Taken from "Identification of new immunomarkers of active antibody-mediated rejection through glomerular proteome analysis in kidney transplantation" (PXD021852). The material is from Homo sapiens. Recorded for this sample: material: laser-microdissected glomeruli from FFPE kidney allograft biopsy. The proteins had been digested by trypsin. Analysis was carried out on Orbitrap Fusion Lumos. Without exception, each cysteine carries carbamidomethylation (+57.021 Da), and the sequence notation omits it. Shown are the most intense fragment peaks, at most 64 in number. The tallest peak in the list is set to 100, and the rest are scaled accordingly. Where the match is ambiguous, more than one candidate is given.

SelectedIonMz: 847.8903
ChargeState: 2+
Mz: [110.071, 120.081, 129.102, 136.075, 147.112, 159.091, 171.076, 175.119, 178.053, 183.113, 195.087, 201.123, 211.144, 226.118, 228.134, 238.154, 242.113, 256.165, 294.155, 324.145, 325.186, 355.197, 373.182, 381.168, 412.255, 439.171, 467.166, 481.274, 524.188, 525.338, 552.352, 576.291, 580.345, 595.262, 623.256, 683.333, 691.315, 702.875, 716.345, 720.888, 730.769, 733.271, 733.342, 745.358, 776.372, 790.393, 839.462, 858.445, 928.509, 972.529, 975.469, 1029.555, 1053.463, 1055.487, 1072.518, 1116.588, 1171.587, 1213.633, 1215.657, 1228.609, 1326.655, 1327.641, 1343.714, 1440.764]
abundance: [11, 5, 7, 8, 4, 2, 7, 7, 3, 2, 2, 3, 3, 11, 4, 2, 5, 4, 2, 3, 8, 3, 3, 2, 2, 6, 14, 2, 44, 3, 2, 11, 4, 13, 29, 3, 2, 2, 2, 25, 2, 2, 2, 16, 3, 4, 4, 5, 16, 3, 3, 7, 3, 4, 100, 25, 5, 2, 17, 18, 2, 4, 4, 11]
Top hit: [+27.9949]-DWHGVPGQVDAAMAGR (probable, 85%)
Molecular formula: C72H107N23O23S
Precursor error: +1.7 ppm
Intensity explained: 55%
From protein: Vitronectin (VTN, P04004)
Species: Homo sapiens
Measured neutral mass: 1693.766 Da
Assignments: y1 = 175.12, y6 = 576.29, y7 = 691.32, y8 = 790.39, y10 = 975.47, y11 = 1072.52, y12 = 1171.59, y13 = 1228.61, y14^2+ = 683.33, y15^2+ = 776.37, b3 = 467.17, b4 = 524.19, b5 = 623.26, y11-NH3 = 1055.49, a3 = 439.17, a5 = 595.26, internal-HG = 195.09, internal-QV = 228.13, internal-HGV = 294.16, internal-WH = 324.15, internal-WHG = 381.17, imm H = 110.07, imm W = 159.09